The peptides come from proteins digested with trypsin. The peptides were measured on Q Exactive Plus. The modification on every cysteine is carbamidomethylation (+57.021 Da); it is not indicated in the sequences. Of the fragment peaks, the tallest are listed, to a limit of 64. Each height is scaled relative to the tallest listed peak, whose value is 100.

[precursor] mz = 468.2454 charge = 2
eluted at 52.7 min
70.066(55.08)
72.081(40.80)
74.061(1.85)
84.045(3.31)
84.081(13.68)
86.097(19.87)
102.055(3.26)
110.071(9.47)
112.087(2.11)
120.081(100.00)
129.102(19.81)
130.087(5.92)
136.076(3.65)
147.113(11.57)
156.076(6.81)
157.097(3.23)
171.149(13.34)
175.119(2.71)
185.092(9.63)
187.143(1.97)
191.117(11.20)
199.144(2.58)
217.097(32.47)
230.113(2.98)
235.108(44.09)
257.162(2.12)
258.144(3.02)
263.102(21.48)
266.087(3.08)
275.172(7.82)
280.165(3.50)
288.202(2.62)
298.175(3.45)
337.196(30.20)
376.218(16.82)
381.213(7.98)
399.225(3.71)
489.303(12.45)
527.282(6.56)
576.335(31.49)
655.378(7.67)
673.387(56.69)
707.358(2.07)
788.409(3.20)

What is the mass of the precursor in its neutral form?
934.476 Da, found by subtracting 1.00728 from the m/z and multiplying the difference by 2.

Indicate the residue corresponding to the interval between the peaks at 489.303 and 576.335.
The residue matching the gap of 87.032 is serine (S), residue mass 87.032.

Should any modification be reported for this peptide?
No.

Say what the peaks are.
[(147.113, "y1+"), (275.172, "y2+"), (376.218, "y3+"), (489.303, "y4+"), (576.335, "y5+"), (673.387, "y6+"), (337.196, "y6++"), (788.409, "y7+"), (263.102, "b2+"), (129.102, "y1-H2O+"), (130.087, "y1-NH3+"), (257.162, "y2-H2O+"), (258.144, "y2-NH3+"), (655.378, "y6-H2O+"), (235.108, "a2+"), (157.097, "internal PS-CO"), (185.092, "internal PS"), (230.113, "internal TQ"), (280.165, "internal PSL-H2O"), (298.175, "internal PSL"), (399.225, "internal PSLT"), (527.282, "internal PSLTQ"), (70.066, "P immonium"), (74.061, "T immonium"), (84.045, "Q-NH3 immonium"), (84.081, "K-NH3 immonium"), (86.097, "L/I immonium"), (120.081, "F immonium")]

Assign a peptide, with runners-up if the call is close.
* FDPSLTQK (99%)

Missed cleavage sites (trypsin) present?
There are none.

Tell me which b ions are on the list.
b2.